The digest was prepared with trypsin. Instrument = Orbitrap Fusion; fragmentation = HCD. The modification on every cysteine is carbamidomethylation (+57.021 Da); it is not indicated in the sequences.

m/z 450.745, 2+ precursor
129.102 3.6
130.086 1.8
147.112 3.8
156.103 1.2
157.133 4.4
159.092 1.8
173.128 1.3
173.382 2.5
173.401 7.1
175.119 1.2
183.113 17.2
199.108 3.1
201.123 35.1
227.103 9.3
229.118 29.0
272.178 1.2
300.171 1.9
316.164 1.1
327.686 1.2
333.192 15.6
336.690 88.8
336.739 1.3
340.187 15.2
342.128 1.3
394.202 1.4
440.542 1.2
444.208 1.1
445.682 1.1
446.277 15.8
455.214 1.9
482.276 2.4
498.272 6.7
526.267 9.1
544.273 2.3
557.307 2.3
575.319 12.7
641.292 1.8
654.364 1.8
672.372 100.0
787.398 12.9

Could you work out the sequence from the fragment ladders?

Precursor m/z = 450.745, charge = 2+, neutral mass = 899.475 Da.

Series: y; read from: C-terminus; start: water plus a proton (19.018):
y1 147.112: +128.094 = K
y2 333.192: +186.080 = W
y3 446.277: +113.085 = L/I
y4 575.319: +129.042 = E
y5 672.372: +97.053 = P
y6 787.398: +115.026 = D
Delta (MH+ - last y): 113.08 = L/I

The b ions, taken from the N-terminus, build up from a proton (1.007):
b2 229.118: +228.111 = possibly D + L/I, or E + V, or M + P
b4 455.214: +226.096 = possibly E + P
From: last b ion; to: whole peptide (MH+ - H2O); difference: 427.26 = an unread stretch

The matching sequence is LDPELWK, which has a calculated mass of 899.475 Da. The steps do not tell L from I, so the letters chosen there are not shown by the ladders.

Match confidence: 0.99
Peak labels:
y1-18: 129.10
y1-17: 130.09
y1: 147.11
imm W: 159.09
internal PE-28: 199.11
a2: 201.12
internal PE: 227.10
b2: 229.12
internal LW-28: 272.18
internal LW: 300.17
y2-17: 316.16
y5-18(2+): 327.69
y2: 333.19
y5(2+): 336.69
internal PEL: 340.19
internal DPE: 342.13
y6(2+): 394.20
y3: 446.28
b4: 455.21
internal PELW: 526.27
y4-18: 557.31
y4: 575.32
y5-18: 654.36
y5: 672.37
y6: 787.40